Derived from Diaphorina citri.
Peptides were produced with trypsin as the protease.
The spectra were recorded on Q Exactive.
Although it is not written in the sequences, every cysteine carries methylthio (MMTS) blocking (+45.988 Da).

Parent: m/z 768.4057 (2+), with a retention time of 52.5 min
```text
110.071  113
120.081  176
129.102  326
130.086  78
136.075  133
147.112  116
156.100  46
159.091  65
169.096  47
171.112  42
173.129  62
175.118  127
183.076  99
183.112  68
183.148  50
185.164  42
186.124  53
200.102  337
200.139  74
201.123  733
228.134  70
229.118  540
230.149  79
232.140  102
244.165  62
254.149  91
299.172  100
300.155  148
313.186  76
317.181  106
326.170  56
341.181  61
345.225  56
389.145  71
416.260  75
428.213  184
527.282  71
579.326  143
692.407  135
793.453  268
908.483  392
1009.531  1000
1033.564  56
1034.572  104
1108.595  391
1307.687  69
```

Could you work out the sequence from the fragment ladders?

The neutral mass calculated from the precursor m/z 768.4057 and charge 2+ is 1534.797 Da.

y ladder, read from the C-terminal end, beginning with water plus a proton (19.018):
y1 175.118: +156.100 = R
y2 232.140: +57.022 = G
y3 345.225: +113.085 = L/I
y4 416.260: +71.035 = A
y5 579.326: +163.066 = Y
y6 692.407: +113.081 = L/I
y7 793.453: +101.046 = T
y8 908.483: +115.030 = tentatively D
y9 1009.531: +101.048 = T
y10 1108.595: +99.064 = V
y12 1307.687: +199.092 = a gap (could be A + Q, in either order)
From the final y ion to the whole peptide (MH+): 228.12 = a gap (could be D + L/I, or E + V, in either order)

b series (read from the N-terminus; start 1.007, a proton):
b2 229.118: +228.111 = a gap (could be D + L/I, or E + V, or M + P, in either order)
b3 300.155: +71.037 = A
b4 428.213: +128.058 = Q
b5 527.282: +99.069 = V

Putting the steps together: <228.111>AQVT<115.030>TLYALGR. This is not a full sequence. Each L may be isoleucine.

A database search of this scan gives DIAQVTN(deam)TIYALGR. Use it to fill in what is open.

228.111 = DI (calculated 228.111)
115.030 = N(deam) (calculated 115.027)
Whole peptide: calculated 1534.799 Da, measured 1534.797.

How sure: confident
Peak assignments: 175.12 (y1 +R); 232.14 (y2 +G); 345.23 (y3 +L); 416.26 (y4 +A); 579.33 (y5 +Y); 692.41 (y6 +I); 793.45 (y7 +T); 908.48 (y8 +N(deam)); 1009.53 (y9 +T); 1108.60 (y10 +V); 1307.69 (y12 +AQ); 229.12 (b2 +DI); 300.16 (b3 +A); 428.21 (b4 +Q); 527.28 (b5 +V); 201.12 (a2); 171.11 (int LG); 200.10 (int AQ); 200.14 (int QV-CO); 228.13 (int QV); 299.17 (int AQV); 313.19 (int IAQ); 136.08 (imm(Y))